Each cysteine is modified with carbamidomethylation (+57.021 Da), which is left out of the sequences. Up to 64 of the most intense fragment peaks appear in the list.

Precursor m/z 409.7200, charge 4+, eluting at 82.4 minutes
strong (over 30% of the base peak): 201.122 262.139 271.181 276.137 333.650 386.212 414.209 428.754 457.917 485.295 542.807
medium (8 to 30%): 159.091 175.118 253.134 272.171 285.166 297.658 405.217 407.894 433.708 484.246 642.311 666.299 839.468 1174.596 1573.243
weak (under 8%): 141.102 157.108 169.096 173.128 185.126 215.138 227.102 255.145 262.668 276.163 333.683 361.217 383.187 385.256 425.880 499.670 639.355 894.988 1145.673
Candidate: RQEHDISLDRIPR isolated at M+1
Estimated confidence: 0.90
Other candidates: nothing close
Elemental formula: C68H115N25O22 | Backbone bonds with an ion: 10 of 12 | Residues whose order the peaks leave open: R1-Q2, L8-D9
Fragment ions: 175.12 y1, 272.17 y2, 385.26 y3, 271.18 y4 2+, 428.75 y7 2+, 485.30 y8 2+, 542.81 y9 2+, 407.89 y10 3+, 285.17 b2, 414.21 b3, 276.14 b4 2+, 666.30 b5, 333.65 b5 2+, 433.71 b7 2+, 157.11 y1-H2O, 255.15 y2-NH3, 262.67 y4-NH3 2+, 639.36 y5-NH3, 839.47 y7-NH3, 386.21 a3, 405.22 precursor-NH3 4+, 173.13 internal-IS-CO, 201.12 internal-IS

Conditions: This sample is of Homo sapiens origin. The enzyme used for digestion was trypsin. Method used for fragmentation: HCD.